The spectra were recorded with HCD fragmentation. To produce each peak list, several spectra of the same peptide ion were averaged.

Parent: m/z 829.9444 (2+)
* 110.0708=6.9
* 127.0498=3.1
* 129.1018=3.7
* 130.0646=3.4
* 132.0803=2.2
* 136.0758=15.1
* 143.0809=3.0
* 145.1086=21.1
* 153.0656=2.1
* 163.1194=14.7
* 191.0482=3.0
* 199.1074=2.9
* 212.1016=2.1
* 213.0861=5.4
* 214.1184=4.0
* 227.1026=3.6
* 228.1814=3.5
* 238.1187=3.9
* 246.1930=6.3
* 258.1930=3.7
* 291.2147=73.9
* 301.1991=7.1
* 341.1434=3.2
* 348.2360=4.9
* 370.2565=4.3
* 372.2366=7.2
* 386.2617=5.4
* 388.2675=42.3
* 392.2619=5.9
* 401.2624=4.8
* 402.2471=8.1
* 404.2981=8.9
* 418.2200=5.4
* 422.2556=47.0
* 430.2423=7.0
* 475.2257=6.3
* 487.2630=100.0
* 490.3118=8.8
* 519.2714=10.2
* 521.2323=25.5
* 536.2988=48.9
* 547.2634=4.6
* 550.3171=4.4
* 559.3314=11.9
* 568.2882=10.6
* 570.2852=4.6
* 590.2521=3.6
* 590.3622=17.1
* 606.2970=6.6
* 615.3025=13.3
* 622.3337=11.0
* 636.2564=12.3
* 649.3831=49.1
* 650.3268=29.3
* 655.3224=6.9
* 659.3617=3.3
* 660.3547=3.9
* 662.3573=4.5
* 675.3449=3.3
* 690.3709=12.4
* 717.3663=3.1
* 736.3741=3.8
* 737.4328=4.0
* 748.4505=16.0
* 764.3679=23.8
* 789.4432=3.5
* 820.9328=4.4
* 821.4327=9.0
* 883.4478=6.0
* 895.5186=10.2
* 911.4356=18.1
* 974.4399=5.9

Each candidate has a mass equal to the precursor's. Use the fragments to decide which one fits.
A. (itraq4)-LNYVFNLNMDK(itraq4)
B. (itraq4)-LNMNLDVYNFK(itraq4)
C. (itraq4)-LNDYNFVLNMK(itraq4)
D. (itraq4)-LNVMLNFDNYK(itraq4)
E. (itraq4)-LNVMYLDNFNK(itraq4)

C fits best. Per candidate, the matched b and y ions number 3 for A, 3 for B, 12 for C, 3 for D and 3 for E.

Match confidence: 0.99
Fragment assignments:
| m/z | ion |
|---|---|
| 136.0758 | imm(Y) |
| 145.1086 | intact tag |
| 258.1930 | b1 |
| 291.2147 | y1 |
| 372.2366 | b2 |
| 422.2556 | y2 |
| 487.2630 | b3 |
| 519.2714 | y3-NH3 |
| 536.2988 | y3 |
| 622.3337 | a4 |
| 649.3831 | y4 |
| 650.3268 | b4 |
| 736.3741 | a5 |
| 748.4505 | y5 |
| 764.3679 | b5 |
| 820.9328 | parent-H2O++ |
| 821.4327 | parent-NH3++ |
| 883.4478 | a6 |
| 895.5186 | y6 |
| 911.4356 | b6 |